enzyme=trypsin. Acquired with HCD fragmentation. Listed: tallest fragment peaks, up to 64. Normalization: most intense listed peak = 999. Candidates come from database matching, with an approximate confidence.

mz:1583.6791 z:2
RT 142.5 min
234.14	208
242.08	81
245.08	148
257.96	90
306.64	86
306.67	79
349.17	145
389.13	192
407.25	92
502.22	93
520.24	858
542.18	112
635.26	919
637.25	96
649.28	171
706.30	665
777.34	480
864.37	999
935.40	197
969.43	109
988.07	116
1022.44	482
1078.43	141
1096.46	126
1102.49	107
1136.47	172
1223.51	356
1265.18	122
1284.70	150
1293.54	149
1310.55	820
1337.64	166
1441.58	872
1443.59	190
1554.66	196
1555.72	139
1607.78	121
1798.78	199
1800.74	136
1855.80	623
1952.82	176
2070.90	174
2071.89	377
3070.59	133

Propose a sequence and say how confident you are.
#1 GSDELFSTC[Carbamidomethyl]VTNGPFIMSSNSASAAN[Deamidated]GNDSK (confidence 99%)

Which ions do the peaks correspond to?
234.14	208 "y2"
242.08	81 "b3-18"
245.08	148 "internal-DE"
257.96	90 "?"
306.64	86 "?"
306.67	79 "?"
349.17	145 "y3"
389.13	192 "b4"
407.25	92 "?"
502.22	93 "b5"
520.24	858 "y5"
542.18	112 "?"
635.26	919 "y6"
637.25	96 "?"
649.28	171 "b6"
706.30	665 "y7"
777.34	480 "y8"
864.37	999 "y9"
935.40	197 "y10"
969.43	109 "?"
988.07	116 "?"
1022.44	482 "y11"
1078.43	141 "?"
1096.46	126 "b10"
1102.49	107 "?"
1136.47	172 "y12"
1223.51	356 "y13"
1265.18	122 "?"
1284.70	150 "?"
1293.54	149 "b12-18"
1310.55	820 "y14"
1337.64	166 "?"
1441.58	872 "y15"
1443.59	190 "?"
1554.66	196 "y16"
1555.72	139 "?"
1607.78	121 "?"
1798.78	199 "y18"
1800.74	136 "?"
1855.80	623 "y19"
1952.82	176 "y20-17"
2070.90	174 "y21"
2071.89	377 "y21+i"
3070.59	133 "?"

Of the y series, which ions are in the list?
y2, y3, y5, y6, y7, y8, y9, y10, y11, y12, y13, y14, y15, y16, y18, y19 and y21.